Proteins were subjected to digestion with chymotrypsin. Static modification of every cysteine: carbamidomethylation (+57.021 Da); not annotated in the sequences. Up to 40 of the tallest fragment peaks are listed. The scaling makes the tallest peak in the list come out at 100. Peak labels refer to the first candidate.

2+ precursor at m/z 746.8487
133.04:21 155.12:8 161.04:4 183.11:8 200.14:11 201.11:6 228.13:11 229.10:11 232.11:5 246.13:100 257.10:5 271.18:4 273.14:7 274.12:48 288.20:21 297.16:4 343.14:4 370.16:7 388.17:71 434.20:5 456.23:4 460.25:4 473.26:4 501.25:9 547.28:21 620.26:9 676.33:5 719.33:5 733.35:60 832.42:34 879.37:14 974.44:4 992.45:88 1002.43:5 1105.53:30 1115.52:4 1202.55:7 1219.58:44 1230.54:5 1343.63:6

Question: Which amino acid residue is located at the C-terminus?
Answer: It is leucine or isoleucine (L/I).

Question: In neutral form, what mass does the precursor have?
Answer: By the relation M = (m/z − 1.00728) × 2, M is 1491.683 Da.

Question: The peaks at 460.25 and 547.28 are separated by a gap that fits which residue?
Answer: Delta = 87.03; match: serine (S) (residue mass 87.03).

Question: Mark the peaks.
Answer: 133.04 [a1]; 200.14 [int(LN-28)]; 228.13 [int(LN)]; 246.13 [a2]; 271.18 [y2-17]; 274.12 [b2]; 288.20 [y2]; 370.16 [b3-18]; 388.17 [b3]; 460.25 [y4]; 473.26 [a4]; 501.25 [b4]; 547.28 [y5]; 676.33 [y6]; 733.35 [y7]; 832.42 [y8]; 974.44 [y9-18]; 992.45 [y9]; 1105.53 [y10]; 1202.55 [y11-17]; 1219.58 [y11]

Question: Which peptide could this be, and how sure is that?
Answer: CLNICVGESGDRL
Chance of being right: 99%

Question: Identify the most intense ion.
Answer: m/z 246.13 is assigned as a2, that is, the first 2 residues (CL), charge 1+, minus CO.

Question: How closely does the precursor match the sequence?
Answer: Calculation gives m/z 746.8478, hence an error of +1.2 ppm.